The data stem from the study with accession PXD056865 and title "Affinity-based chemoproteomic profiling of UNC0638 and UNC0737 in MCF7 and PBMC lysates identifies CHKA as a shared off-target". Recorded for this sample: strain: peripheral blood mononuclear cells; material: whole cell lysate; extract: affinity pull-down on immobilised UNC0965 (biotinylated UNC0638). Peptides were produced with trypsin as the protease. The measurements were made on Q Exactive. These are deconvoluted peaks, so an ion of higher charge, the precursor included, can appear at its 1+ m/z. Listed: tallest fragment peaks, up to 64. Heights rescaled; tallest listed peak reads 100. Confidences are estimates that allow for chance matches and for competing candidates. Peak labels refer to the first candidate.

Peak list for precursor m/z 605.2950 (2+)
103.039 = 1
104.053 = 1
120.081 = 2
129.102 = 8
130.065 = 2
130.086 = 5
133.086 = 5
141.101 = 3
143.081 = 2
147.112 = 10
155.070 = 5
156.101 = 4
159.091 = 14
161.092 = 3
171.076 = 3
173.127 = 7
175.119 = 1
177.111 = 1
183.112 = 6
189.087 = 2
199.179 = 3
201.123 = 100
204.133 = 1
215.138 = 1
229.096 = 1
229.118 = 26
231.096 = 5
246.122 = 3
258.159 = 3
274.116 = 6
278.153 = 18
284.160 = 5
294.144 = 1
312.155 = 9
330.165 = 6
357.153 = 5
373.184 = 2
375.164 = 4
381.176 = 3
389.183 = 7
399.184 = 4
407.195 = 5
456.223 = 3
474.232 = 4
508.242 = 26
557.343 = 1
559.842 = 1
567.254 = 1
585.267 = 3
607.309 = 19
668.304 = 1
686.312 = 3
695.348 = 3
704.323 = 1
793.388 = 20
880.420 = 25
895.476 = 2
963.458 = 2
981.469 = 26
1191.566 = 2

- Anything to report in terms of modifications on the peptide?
  No, none to report.

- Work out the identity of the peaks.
  * 201.123 = a2
* 981.469 = y8
* 229.118 = b2
* 508.242 = y4
* 880.420 = y7
* 793.388 = y6
* 607.309 = y5
* 278.153 = y2
* 159.091 = W immonium
* 147.112 = y1
* 312.155 = b3-H2O
* 129.102 = y1-H2O
* 389.183 = y3-H2O
* 330.165 = b3
* 274.116 = internal SW
* 130.086 = y1-NH3
* 407.195 = y3
* 357.153 = internal TSW-H2O
* 231.096 = internal TE
* 474.232 = internal TSWV
* 399.184 = b4-H2O
* 375.164 = internal TSW
* 161.092 = internal TS-CO
* 246.122 = internal SW-CO
* 585.267 = b5-H2O
* 171.076 = internal TS-H2O
* 373.184 = internal SWV
* 963.458 = y8-H2O
* 189.087 = internal TS
* 215.138 = internal LT
* 104.053 = M immonium

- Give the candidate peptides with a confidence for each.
  DLTSWVTEMK, 0.99

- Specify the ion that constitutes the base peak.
  That's a2 at m/z 201.123, in other words the first 2 residues (DL), charge 1+, minus CO.

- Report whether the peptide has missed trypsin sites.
  None were missed.

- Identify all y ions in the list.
  y1, y2, y3, y4, y5, y6, y7 and y8.